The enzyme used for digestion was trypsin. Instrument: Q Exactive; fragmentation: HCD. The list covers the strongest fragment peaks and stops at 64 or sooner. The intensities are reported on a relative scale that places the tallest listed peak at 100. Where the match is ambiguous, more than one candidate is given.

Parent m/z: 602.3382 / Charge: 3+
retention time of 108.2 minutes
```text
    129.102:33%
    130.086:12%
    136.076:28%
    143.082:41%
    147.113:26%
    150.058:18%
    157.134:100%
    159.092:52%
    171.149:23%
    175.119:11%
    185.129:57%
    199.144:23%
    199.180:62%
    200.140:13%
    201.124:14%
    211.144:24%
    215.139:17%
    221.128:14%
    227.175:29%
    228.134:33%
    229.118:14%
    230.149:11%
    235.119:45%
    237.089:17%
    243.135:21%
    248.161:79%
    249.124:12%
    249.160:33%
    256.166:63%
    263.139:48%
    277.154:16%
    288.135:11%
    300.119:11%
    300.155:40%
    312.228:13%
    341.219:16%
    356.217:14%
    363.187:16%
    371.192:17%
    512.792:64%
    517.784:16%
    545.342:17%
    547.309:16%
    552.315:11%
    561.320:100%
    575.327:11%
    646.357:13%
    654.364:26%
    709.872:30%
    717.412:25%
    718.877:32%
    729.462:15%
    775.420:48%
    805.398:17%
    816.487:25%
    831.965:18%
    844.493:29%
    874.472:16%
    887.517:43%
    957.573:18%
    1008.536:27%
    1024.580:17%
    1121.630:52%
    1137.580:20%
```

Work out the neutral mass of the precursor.
In daltons, 1803.993, from (m/z − 1.00728) × 3.

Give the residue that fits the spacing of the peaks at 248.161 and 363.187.
The spacing comes out at 115.026. That corresponds to aspartate (D), residue mass 115.027.

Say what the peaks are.
y(1) +K (147.11) | y(2) +T (248.16) | y(3) +D (363.19) | y(5) +AL (547.31) | y(7) +GI (717.41) | y(8) +V (816.49) | y(9) +A (887.52) | y(10) +H (1024.58) | y(10)²⁺ (512.79) | y(11) +P (1121.63) | y(11)²⁺ (561.32) | y(12)²⁺ +W (654.36) | y(13)²⁺ +E (718.88) | y(14)²⁺ +L (775.42) | y(15)²⁺ +L (831.97) | b(2) +AA (143.08) | b(3) +L (256.17) | y(1)-H2O (129.10) | y(1)-NH3 (130.09) | y(2)-H2O (230.15) | y(11)-H2O²⁺ (552.32) | y(13)-H2O²⁺ (709.87) | int AL-CO (157.13) | int AL (185.13) | int LL-CO (199.18) | int LD-CO (201.12) | int LE-CO (215.14) | int LL (227.18) | int AVG (228.13) | int LD (229.12) | int PH (235.12) | int LE (243.14) | int ALD (300.16) | int AVGI (341.22) | int LLE (356.22) | int PHAVGI (575.33) | immonium W (159.09)

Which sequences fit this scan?
AALLEWPHAVGIALDTK (firm)

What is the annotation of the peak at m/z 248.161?
Ion: y(2). m/z: 248.161. Corresponds to the last 2 residues (TK), charge 1+.

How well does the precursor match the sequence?
The mass error is +2.5 ppm, as the calculated m/z is 602.3367.

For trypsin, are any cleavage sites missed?
Missed cleavages: none.